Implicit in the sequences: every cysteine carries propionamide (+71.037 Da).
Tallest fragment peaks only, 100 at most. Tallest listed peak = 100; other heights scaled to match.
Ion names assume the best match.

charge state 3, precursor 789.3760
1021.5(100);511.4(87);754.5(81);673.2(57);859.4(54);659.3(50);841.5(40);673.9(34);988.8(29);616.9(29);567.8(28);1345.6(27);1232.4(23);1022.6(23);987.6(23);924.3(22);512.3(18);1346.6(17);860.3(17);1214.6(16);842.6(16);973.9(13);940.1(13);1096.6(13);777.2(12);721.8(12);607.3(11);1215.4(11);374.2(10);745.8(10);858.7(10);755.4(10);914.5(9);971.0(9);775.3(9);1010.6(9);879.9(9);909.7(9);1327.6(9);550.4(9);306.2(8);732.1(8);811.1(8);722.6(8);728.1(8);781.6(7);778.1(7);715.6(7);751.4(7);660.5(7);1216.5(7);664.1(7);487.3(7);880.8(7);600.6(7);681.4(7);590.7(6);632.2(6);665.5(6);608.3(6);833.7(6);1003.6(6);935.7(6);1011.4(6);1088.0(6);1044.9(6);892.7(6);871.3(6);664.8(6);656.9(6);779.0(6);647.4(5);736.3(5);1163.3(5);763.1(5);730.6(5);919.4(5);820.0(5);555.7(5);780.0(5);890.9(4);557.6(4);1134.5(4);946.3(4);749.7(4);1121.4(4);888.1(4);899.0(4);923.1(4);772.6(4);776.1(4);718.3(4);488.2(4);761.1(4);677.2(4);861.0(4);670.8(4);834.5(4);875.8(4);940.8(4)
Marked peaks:
306.2,y2
511.4,y9++
567.8,y10++
607.3,y5
616.9,b11++ or y16+++
632.2,y11++
673.2,b12++
721.8,b13++
736.3,y6
754.5,y13++
775.3,y7-H2O
776.1,y7-H2O isotope
859.4,b8
924.3,y8
973.9,b18++
1021.5,y9
1022.6,y9 isotope
1096.6,b20++
1134.5,y10
1214.6,b11-H2O
1215.4,b11-H2O isotope
1232.4,b11
1345.6,b12
1346.6,b12 isotope
Top hit: EAFGNKVIPFELPMGEGEDMR, firm
Precursor error: -0.9 ppm; Explained intensity: 50%; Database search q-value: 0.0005; Organism: Eubacterium maltosivorans; Order not fixed by the main ion series: E1-I8, P9-F10, M14-G15, G17-E18

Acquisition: The biological material was derived from Eubacterium maltosivorans. Experimental condition: material: cells; time: late exponential phase. The proteins underwent trypsin digestion. Tandem mass spectra were obtained on LTQ Orbitrap by means of CID fragmentation. Expect fragment mass errors of up to 0.5 m/z.